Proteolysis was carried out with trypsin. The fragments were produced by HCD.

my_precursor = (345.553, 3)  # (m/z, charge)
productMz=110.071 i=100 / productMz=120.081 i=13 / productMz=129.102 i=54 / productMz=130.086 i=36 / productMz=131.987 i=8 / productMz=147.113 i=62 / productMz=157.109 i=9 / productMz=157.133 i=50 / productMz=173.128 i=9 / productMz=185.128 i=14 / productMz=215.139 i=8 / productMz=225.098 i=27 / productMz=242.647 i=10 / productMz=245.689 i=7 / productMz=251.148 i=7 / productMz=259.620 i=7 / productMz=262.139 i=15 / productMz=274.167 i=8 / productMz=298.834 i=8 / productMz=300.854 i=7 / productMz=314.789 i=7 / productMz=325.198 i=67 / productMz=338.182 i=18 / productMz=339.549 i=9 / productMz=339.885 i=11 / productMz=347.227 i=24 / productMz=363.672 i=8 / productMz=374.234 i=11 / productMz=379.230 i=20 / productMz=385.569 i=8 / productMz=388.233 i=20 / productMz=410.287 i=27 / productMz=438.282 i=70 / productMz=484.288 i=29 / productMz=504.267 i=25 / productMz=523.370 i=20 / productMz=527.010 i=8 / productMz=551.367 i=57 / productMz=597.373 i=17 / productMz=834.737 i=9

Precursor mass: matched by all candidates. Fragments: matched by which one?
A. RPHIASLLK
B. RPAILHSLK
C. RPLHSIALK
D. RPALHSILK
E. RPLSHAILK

B

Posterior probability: 99%
Ions assigned: H immonium = 110.07; b(4) = 438.28; b(3) = 325.20; y(1) = 147.11; b(5) = 551.37; y(1)-H2O = 129.10; internal AI-CO = 157.13; y(1)-NH3 = 130.09; y(4) = 484.29; internal HS = 225.10; a(4) = 410.29; y(3) = 347.23; b(7)++ = 388.23; b(7)-H2O++ = 379.23; a(5) = 523.37; internal LHS = 338.18; y(5) = 597.37; internal AI = 185.13; precursor-H2O+++ M+1 = 339.89; y(4)++ = 242.65; precursor-H2O+++ = 339.55; internal LH = 251.15